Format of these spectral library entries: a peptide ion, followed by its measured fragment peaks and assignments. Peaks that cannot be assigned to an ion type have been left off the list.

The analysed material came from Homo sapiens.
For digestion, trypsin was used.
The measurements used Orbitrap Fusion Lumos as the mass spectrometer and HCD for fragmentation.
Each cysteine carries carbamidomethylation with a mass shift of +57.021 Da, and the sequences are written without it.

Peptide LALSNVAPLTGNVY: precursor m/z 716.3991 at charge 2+
136.076	84	Y immonium
157.134	24	a2
182.082	48	y1
185.129	56	b2
263.140	36	y2-H2O
273.121	43	internal TGN
281.151	30	y2
298.214	25	b3
301.151	23	internal SNV
312.192	23	internal PLT
372.190	54	internal SNVA
483.259	90	internal PLTGN
581.332	30	b6-NH3
582.328	100	internal PLTGNV
598.358	43	b6
652.371	43	b7-NH3
669.395	72	b7
746.379	37	y7-NH3
763.402	81	y7
834.438	28	y8
879.528	30	b9
1151.644	29	b12
Est. probability: 99%

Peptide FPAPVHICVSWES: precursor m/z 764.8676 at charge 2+
159.092	100	W immonium
217.083	63	y2-H2O
217.135	24	a2
245.130	33	b2
316.168	17	b3
403.165	17	y3-H2O
447.275	11	internal PVHI
461.737	20	b8^2
545.781	26	b10-H2O^2
554.787	19	b10^2
607.304	13	internal PVHIC
615.366	17	internal PAPVHI
706.374	14	internal PVHICV
762.434	32	b7
922.465	29	b8
993.533	15	a9
1021.533	40	b9
1090.554	56	b10-H2O
1108.561	76	b10
1266.645	15	a11
1276.627	15	b11-H2O
1294.637	35	b11
Est. probability: 99%

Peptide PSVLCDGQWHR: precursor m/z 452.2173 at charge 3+
133.044	22	C(cam) immonium
156.593	5	y2^2
157.098	35	a2
159.093	25	W immonium
159.114	77	internal SV-CO
167.082	26	b2-H2O
175.120	67	y1
185.093	37	b2
185.166	19	internal VL-CO
187.109	37	internal SV
213.161	5	internal VL
241.121	10	y3-NH3^2
246.129	6	internal LC-CO
249.634	6	y3^2
266.152	29	b3-H2O
274.124	14	internal LC
276.067	19	internal CD
284.162	41	b3
295.154	10	y2-NH3
300.194	8	internal SVL
305.151	11	y4-NH3^2
312.180	57	y2
324.148	8	internal WH
333.089	7	internal CDG
333.661	6	y5-NH3^2
342.174	11	y5^2
369.253	10	a4
389.152	10	internal LCD
397.248	22	b4
461.148	6	internal CDGQ
470.699	7	y7-H2O^2
471.193	17	y7-NH3^2
479.705	33	y7^2
481.235	10	y3-NH3
498.261	91	y3
527.241	5	y8-H2O^2
527.737	8	y8-NH3^2
536.247	32	y8^2
557.279	5	b5
585.782	5	y9^2
609.294	13	y4-NH3
626.320	19	y4
629.298	7	y10^2
666.316	22	y5-NH3
672.307	7	b6
683.342	79	y5
781.345	16	y6-NH3
798.369	74	y6
940.389	10	y7-H2O
941.377	22	y7-NH3
958.400	100	y7
1053.473	5	y8-H2O
1054.463	12	y8-NH3
1071.484	56	y8
Est. probability: 99%